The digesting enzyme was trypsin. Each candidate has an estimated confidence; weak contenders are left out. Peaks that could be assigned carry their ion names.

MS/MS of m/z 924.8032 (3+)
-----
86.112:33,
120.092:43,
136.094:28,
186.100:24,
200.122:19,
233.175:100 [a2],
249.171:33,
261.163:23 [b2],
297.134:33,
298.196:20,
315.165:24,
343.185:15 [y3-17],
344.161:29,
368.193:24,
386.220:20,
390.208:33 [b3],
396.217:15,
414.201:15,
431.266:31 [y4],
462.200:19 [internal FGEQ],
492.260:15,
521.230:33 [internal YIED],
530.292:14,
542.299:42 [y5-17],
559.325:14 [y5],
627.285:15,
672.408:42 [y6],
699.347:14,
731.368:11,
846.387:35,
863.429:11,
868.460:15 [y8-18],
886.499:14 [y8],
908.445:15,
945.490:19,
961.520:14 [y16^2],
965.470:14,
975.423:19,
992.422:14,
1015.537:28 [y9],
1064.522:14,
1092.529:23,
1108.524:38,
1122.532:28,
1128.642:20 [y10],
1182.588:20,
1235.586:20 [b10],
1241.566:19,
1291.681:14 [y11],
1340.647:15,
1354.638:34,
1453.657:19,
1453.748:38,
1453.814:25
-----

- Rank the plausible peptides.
  LFEFGEQLRDFVYIEDVIQANVK
Match probability: 99%

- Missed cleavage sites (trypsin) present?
  Yes, 1: after R9.

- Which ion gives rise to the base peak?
  The signal at m/z 233.175 is annotated a2: the first 2 residues (LF), charge 1+, minus CO.